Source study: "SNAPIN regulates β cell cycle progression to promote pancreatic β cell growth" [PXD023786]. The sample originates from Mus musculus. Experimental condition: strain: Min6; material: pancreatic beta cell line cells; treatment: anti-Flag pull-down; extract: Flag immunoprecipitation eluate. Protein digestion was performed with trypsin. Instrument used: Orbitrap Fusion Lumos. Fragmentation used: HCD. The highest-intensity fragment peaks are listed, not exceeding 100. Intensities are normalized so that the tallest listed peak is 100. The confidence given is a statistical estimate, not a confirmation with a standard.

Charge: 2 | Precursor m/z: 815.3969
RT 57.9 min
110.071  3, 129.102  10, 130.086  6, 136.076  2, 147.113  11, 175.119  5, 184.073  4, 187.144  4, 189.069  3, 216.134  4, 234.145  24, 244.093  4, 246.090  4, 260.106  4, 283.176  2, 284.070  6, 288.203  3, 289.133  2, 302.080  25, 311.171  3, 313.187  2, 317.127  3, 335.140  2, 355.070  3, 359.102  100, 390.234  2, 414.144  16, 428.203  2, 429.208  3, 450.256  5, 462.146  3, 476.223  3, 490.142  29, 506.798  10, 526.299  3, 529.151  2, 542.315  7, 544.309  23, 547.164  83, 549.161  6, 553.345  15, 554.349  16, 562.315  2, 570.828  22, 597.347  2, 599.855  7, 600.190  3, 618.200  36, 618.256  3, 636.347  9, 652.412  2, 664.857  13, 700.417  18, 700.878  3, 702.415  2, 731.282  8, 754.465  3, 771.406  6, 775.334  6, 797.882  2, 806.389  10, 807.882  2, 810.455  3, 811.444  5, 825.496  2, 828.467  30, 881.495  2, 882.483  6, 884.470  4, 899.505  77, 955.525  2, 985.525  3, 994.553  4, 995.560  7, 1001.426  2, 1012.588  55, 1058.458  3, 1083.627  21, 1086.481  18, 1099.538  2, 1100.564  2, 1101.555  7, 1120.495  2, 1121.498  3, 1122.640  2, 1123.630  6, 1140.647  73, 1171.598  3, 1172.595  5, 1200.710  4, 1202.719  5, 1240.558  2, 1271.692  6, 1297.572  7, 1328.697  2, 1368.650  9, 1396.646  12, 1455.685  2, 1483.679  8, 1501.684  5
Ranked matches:
1. C[Pyro-carbamidomethyl]SAGMGALAQRPGGVSK (confidence 70%)
Measured neutral mass: 1628.779 Da
Annotation:
  129.10 y1-H2O
  130.09 y1-NH3
  147.11 y1
  189.07 int. GM
  216.13 y2-H2O
  234.15 y2
  246.09 int. GMG
  260.11 int. AGM
  284.07 b3-H2O
  302.08 b3
  311.17 int. PGGV
  313.19 int. LAQ
  317.13 int. AGMG
  359.10 b4
  390.23 y4
  450.26 y9++
  462.15 a5
  490.14 b5
  506.80 y10++
  526.30 y6-H2O
  529.15 b6-H2O
  542.32 y11++
  544.31 y6
  547.16 b6
  562.32 y12-NH3++
  570.83 y12++
  600.19 b7-H2O
  618.20 b7
  636.35 y13++
  664.86 y14++
  731.28 b8
  806.39 prec-H2O++
  810.46 y8-H2O
  811.44 y8-NH3
  828.47 y8
  881.50 y9-H2O
  882.48 y9-NH3
  899.51 y9
  995.56 y10-NH3
  1012.59 y10
  1083.63 y11
  1086.48 b11
  1122.64 y12-H2O
  1123.63 y12-NH3
  1140.65 y12
  1240.56 b13
  1271.69 y13
  1297.57 b14
  1368.65 a15
  1396.65 b15
  1455.69 a16
  1483.68 b16